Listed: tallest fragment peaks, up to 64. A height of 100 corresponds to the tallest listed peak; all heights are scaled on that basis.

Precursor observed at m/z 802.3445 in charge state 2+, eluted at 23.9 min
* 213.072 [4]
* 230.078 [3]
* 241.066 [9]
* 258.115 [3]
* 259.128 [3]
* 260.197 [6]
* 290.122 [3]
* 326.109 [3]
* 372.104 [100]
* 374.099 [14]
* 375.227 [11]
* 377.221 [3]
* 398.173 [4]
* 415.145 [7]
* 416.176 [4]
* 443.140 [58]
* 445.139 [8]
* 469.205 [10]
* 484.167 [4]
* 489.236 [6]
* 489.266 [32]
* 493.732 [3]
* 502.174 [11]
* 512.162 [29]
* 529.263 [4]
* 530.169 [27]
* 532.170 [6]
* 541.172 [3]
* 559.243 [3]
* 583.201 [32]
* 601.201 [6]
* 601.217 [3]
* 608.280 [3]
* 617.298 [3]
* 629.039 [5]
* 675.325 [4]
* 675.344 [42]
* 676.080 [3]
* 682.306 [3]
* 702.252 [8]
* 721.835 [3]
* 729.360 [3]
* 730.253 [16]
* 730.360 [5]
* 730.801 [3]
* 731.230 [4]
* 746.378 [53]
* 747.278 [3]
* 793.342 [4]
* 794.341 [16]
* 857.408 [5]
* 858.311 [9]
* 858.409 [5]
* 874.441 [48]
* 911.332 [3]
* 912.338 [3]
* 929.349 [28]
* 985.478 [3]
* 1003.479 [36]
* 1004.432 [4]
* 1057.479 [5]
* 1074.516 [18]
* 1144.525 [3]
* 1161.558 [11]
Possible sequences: {"C[+39.9949]PMASAEQAWNDLK": "70%"}
Observed mass: 1602.674 Da
Fragment assignments: {"a2": 213.07, "int ND": 230.08, "b2": 241.07, "y2": 260.20, "b3": 372.10, "y3": 375.23, "a4": 415.15, "int SAEQ": 416.18, "b4": 443.14, "y4": 489.27, "y8-NH3^2+": 493.73, "a5": 502.17, "b5-H2O": 512.16, "b5": 530.17, "b6-H2O": 583.20, "b6": 601.22, "y11-NH3^2+": 608.28, "y5": 675.34, "y12^2+": 682.31, "y13-H2O^2+": 721.84, "y6-NH3": 729.36, "b7": 730.25, "y6": 746.38, "precursor-H2O^2+": 793.34, "y7-NH3": 857.41, "b8": 858.31, "y7-NH3 isotope": 858.41, "y7": 874.44, "b9-H2O": 911.33, "b9-NH3": 912.34, "b9": 929.35, "y8-H2O": 985.48, "y8": 1003.48, "y9-NH3": 1057.48, "y9": 1074.52, "y10-NH3": 1144.53, "y10": 1161.56}

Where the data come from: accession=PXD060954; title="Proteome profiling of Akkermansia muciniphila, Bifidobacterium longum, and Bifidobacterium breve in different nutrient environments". The sample under study is from Akkermansia muciniphila ATCC BAA-835. Experimental condition: strain: ATCC BAA-835; treatment: monoculture; medium: BHI base medium; material: cell pellet; time: 24 h. Protease for the digest: trypsin. Instrument: timsTOF Pro.